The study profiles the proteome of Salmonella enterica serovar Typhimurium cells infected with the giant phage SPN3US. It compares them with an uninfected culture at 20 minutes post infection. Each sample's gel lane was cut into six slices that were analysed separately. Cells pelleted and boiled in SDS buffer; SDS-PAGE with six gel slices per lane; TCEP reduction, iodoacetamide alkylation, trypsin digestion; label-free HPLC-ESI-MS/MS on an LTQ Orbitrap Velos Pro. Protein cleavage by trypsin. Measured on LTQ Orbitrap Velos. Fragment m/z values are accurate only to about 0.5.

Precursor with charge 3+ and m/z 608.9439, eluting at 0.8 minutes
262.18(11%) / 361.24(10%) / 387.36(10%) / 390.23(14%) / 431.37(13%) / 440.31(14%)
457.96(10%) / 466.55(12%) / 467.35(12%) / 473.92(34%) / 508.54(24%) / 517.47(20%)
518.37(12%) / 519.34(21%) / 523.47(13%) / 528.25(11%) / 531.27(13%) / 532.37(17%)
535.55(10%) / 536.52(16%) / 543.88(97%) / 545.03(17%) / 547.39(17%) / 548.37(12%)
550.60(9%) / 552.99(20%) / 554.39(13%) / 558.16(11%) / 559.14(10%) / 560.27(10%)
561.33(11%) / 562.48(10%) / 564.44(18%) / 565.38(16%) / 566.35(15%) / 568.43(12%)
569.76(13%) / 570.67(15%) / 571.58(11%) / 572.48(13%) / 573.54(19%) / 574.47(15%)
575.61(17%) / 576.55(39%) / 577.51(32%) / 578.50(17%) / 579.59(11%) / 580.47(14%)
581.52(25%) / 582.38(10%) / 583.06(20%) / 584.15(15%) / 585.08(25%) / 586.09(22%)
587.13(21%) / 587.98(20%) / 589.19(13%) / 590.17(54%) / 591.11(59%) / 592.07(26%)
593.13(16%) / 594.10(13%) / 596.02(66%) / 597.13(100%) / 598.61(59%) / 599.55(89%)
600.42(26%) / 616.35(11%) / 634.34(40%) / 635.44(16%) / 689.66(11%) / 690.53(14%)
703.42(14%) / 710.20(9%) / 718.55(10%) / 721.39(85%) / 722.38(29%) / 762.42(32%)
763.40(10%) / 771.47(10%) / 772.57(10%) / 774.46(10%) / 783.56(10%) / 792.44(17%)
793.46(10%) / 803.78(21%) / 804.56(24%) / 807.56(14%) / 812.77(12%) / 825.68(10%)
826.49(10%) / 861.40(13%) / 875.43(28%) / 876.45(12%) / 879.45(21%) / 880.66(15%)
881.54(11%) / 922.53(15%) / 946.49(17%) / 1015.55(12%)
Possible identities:
  VTDIM[Oxidation]GEIASASDEQSR (secure, 99%)
Modifications: oxidation on M5 | Mass error: -5.9 ppm | Share of listed intensity explained: 32% | Bonds covered: 10 of 16 | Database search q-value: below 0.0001 | Precursor neutral mass: 1823.810 Da
Identified fragments: 262.18 (y2), 390.23 (y3), 519.34 (y4), 634.34 (y5), 721.39 (y6), 792.44 (y7), 879.45 (y8), 440.31 (y8²⁺), 532.37 (y10²⁺), 597.13 (y11²⁺), 762.42 (b7), 875.43 (b8), 946.49 (b9), 473.92 (b9²⁺), 517.47 (b10²⁺), 552.99 (b11²⁺), 718.55 (b14²⁺), 543.88 (b11-H2O²⁺), 635.44 (y5 13C), 722.38 (y6 13C), 763.40 (b7 13C), 793.46 (y7 13C), 876.45 (b8 13C)